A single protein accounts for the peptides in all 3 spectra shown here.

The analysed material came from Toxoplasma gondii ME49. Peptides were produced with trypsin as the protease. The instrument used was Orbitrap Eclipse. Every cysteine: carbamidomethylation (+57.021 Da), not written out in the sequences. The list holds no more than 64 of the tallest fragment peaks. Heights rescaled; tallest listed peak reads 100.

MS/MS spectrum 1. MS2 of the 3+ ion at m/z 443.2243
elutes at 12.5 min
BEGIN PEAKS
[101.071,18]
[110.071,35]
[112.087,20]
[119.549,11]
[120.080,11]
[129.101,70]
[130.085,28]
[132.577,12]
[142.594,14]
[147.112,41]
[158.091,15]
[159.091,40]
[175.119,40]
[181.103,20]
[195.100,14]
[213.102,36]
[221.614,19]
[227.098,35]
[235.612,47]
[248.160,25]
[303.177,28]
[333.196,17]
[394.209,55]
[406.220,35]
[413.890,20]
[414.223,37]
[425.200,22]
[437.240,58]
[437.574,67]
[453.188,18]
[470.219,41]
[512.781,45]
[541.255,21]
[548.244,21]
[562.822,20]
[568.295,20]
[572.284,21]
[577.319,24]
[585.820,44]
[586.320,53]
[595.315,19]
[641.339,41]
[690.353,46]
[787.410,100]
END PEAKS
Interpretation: KGM(+15.99)HAPTQQWK (high, 99%)
Fragment ions: 147.112 -> y1 | 333.196 -> y2 | 690.353 -> y5 | 787.410 -> y6 | 394.209 -> y6²⁺ | 470.219 -> b4 | 235.612 -> b4²⁺ | 541.255 -> b5 | 129.101 -> y1-H2O | 130.085 -> y1-NH3 | 572.284 -> y4-NH3 | 406.220 -> b4-CH4SO | 453.188 -> b4-NH3 | 227.098 -> b4-NH3²⁺ | 425.200 -> b8-H2O²⁺ | 101.071 -> Q immonium | 110.071 -> H immonium | 159.091 -> W immonium

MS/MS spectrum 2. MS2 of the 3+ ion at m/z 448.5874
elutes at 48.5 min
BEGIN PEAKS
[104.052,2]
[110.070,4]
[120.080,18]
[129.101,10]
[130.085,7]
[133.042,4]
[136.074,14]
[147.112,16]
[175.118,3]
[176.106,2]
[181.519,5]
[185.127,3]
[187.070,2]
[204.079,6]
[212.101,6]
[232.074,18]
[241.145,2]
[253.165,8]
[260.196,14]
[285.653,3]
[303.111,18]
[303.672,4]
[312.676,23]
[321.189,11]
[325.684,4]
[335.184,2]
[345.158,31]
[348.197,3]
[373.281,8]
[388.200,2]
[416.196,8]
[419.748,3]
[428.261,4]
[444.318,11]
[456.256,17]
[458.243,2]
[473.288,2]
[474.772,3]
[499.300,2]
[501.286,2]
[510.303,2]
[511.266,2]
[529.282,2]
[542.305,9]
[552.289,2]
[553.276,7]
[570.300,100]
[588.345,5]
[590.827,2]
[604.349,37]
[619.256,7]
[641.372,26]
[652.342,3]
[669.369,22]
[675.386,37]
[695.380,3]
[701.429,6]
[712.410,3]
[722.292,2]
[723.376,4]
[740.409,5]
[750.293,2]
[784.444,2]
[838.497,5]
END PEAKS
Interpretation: LRGENVACALLK (high, 99%)
Fragment ions: 147.112 -> y1 | 260.196 -> y2 | 373.281 -> y3 | 444.318 -> y4 | 604.349 -> y5 | 675.386 -> y6 | 456.256 -> b4 | 570.300 -> b5 | 285.653 -> b5²⁺ | 669.369 -> b6 | 335.184 -> b6²⁺ | 740.409 -> b7 | 129.101 -> y1-H2O | 130.085 -> y1-NH3 | 253.165 -> b2-NH3 | 552.289 -> b5-H2O | 553.276 -> b5-NH3 | 652.342 -> b6-NH3 | 723.376 -> b7-NH3 | 428.261 -> a4 | 542.305 -> a5 | 641.372 -> a6 | 712.410 -> a7 | 185.127 -> internal AL | 187.070 -> internal GE | 204.079 -> internal AC-CO | 232.074 -> internal AC | 303.111 -> internal ACA | 345.158 -> internal CAL | 416.196 -> internal ACAL | 458.243 -> internal CALL | 133.042 -> C(cam) immonium

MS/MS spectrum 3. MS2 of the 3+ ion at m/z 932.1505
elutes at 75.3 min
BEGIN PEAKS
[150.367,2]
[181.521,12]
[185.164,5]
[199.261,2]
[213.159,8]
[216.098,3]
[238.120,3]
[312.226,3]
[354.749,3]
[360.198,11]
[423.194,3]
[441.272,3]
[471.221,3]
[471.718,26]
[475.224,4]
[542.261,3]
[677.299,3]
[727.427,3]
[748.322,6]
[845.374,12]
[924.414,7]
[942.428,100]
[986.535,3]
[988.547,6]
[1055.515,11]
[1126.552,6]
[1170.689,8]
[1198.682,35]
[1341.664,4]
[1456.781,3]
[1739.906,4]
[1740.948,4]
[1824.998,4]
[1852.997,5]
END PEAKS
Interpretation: VIVEYVREPLPSASGAALPPASDDQGR (high, 99%)
Fragment ions: 360.198 -> y3 | 475.224 -> y4 | 238.120 -> y4²⁺ | 748.322 -> y7 | 845.374 -> y8 | 423.194 -> y8²⁺ | 942.428 -> y9 | 471.718 -> y9²⁺ | 1055.515 -> y10 | 1126.552 -> y11 | 213.159 -> b2 | 312.226 -> b3 | 441.272 -> b4 | 988.547 -> b8 | 1198.682 -> b10 | 1739.906 -> b17 | 1852.997 -> b18 | 924.414 -> y9-H2O | 185.164 -> a2 | 1170.689 -> a10 | 216.098 -> internal ASG | 471.221 -> internal PSASGA

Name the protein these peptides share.
Nuclease and tudor domain-containing protein (SND1, A0A125YS68).

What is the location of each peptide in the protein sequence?
LRGENVACALLK (92-103), VIVEYVREPLPSASGAALPPASDDQGR (402-428), KGMHAPTQQWK (494-504).

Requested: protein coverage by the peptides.
The peptides cover 50 of the 941 residues, i.e. 5%.